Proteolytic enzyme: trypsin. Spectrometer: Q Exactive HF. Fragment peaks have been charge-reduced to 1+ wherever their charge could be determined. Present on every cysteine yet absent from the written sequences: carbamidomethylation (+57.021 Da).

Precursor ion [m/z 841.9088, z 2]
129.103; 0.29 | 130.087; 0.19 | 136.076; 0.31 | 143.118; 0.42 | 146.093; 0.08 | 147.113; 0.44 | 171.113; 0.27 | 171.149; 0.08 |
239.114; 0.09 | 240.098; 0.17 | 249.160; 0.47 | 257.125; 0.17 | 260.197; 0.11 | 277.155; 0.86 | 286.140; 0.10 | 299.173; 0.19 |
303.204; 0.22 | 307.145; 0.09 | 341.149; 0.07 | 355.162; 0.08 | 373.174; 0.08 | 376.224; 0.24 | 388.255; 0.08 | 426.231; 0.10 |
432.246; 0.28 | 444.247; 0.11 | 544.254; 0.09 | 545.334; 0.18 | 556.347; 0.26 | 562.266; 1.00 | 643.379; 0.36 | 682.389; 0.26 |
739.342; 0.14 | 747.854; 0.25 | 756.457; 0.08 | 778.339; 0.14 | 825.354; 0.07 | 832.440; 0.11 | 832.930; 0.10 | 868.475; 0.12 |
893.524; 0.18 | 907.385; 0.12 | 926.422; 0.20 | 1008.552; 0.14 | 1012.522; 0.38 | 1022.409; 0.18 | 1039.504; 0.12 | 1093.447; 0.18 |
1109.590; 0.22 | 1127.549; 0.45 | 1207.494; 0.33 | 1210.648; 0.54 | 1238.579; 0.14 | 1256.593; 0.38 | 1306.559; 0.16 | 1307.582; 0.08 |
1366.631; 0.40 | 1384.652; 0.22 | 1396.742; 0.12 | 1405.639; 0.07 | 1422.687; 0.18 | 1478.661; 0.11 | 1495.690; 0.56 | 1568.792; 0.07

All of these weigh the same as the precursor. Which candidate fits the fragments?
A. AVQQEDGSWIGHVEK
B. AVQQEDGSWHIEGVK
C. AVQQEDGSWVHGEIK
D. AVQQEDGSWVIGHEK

Best fit: B
The b and y ions that match come to 9 for A, 12 for B, 10 for C and 9 for D.

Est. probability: 99%
Assignments: 1495.690 -> y13-NH3; 1127.549 -> y10; 147.113 -> y1; 143.118 -> a2; 1366.631 -> y12-H2O; 1012.522 -> y9; 1256.593 -> y11; 129.103 -> y1-H2O; 432.246 -> y4; 171.113 -> b2; 682.389 -> y6; 747.854 -> y13-H2O²⁺; 303.204 -> y3; 1384.652 -> y12; 299.173 -> b3; 130.087 -> y1-NH3; 545.334 -> y5; 1238.579 -> y11-H2O; 868.475 -> y7; 286.140 -> internal EGV